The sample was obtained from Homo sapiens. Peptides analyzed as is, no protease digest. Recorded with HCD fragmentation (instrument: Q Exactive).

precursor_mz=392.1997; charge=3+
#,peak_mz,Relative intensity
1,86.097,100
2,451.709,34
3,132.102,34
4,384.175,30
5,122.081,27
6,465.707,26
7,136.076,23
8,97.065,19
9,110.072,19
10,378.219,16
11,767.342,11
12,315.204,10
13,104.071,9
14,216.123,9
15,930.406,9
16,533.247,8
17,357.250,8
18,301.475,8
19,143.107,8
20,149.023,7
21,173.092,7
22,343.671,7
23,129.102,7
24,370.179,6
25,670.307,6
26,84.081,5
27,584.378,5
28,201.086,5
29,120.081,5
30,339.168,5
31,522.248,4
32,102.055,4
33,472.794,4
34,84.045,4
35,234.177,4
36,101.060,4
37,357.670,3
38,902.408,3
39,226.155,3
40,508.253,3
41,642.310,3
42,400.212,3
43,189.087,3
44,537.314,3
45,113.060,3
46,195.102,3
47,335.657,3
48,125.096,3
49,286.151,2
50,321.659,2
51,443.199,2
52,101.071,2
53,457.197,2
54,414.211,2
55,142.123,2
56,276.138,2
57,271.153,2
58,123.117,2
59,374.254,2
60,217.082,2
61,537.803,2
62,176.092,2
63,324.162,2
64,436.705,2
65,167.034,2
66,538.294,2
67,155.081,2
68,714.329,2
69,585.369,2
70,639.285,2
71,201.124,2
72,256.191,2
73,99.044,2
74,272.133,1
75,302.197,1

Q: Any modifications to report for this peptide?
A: No, none.

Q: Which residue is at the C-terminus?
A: The residue is leucine or isoleucine (L/I).

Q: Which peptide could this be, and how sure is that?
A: SEHERQYLL - 0.99

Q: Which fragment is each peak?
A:
84.05  imm E-H2O
86.10  imm L/I
101.07  imm Q
102.06  imm E
110.07  imm H
132.10  y1
136.08  imm Y
189.09  a2
217.08  b2
286.15  int ER
384.18  b6^2
414.21  int ERQ
457.20  b7-NH3^2
465.71  b7^2
522.25  b8^2
639.29  b5
767.34  b6
902.41  a7
930.41  b7

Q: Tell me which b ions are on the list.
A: b2, b5, b6, b7 and b8.